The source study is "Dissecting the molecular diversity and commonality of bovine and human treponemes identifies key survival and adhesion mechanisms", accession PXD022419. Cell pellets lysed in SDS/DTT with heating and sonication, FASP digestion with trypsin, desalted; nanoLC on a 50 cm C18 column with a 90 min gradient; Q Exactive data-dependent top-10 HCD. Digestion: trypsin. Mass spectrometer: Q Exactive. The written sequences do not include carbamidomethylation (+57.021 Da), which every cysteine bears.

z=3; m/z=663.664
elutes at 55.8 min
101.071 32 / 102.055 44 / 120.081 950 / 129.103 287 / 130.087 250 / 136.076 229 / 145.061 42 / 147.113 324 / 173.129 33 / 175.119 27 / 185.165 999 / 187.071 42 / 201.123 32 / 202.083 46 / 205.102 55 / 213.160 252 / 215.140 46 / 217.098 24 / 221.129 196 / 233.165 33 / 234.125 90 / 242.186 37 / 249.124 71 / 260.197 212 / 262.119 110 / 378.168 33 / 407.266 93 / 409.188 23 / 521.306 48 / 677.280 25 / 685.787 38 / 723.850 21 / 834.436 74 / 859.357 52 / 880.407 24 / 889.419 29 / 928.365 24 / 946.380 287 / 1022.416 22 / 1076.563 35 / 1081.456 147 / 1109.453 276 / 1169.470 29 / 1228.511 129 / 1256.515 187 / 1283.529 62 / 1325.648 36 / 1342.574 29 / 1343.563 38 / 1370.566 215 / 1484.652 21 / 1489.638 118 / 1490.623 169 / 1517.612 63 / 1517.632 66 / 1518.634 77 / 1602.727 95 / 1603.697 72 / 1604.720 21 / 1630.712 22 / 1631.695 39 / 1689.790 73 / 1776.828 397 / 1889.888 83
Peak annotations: {"y(1)": 147.113, "y(2)": 260.197, "y(3)": 407.266, "y(4)": 521.306, "y(11)++": 723.850, "y(14)": 1689.790, "y(15)": 1776.828, "b(2)": 213.160, "y(1)-H2O": 129.103, "y(1)-NH3": 130.087, "y(2)-H2O": 242.186, "y(15)-NH3++": 880.407, "a(2)": 185.165, "internal SG": 145.061, "internal LS-CO": 173.129, "internal GE": 187.071, "internal LS": 201.123, "internal SGG": 202.083, "internal FN-CO": 234.125, "internal FN": 262.119, "internal FNF": 409.188, "imm(E)": 102.055, "imm(F)": 120.081, "imm(Y)": 136.076}
Best match: VLSGGETERNDYFNFLK
Probability correct: 99%
Not ruled out: none
Modifications: none
Formula: C89H133N23O29
Bond coverage: 7 of 16
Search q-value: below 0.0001
Source protein: Oligopeptidase F (pepF, A0A0B7GXV6)